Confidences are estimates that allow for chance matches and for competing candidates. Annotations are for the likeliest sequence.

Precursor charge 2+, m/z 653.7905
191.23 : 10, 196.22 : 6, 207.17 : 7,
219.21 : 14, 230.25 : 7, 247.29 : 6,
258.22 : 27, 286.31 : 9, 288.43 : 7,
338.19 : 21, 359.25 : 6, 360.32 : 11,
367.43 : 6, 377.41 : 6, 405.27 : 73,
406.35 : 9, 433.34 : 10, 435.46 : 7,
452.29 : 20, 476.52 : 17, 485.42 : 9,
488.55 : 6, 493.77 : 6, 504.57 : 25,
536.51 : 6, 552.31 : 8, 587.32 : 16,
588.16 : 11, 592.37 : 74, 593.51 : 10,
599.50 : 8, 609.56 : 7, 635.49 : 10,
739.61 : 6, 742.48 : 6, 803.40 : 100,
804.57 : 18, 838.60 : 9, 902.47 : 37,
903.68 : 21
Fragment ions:
| m/z | ion |
|---|---|
| 338.19 | y2 |
| 452.29 | y3 |
| 599.50 | y4 |
| 803.40 | y6 |
| 902.47 | y7 |
| 219.21 | b2 |
| 405.27 | b3 |
| 191.23 | a2 |
| 377.41 | a3 |
| 406.35 | b3 M+1 |
| 804.57 | y6 M+1 |
Leading candidate: FAWVM(ox)GM(ox)NYR (confidence 99%)
Chemical formula: C59H83N15O15S2; Calculated monoisotopic mass: 1305.5634 Da; Matched intensity: 47%; Bond coverage: 6 of 9; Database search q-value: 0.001; From protein: Ciliary microtubule inner protein 2A (Cimip2a, Q9D4K5); Taxon: Mus musculus; Neutral mass: 1305.566 Da; Order not shown by the fragments: F1-A2, M5-G6, Y9-R10

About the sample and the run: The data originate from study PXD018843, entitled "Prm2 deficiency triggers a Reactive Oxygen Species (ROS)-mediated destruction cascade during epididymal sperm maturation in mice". Origin (species): Mus musculus. Proteolysis: trypsin. MS instrument: LTQ Orbitrap Elite | fragmentation: CID. Expect fragment mass errors of up to 0.5 m/z.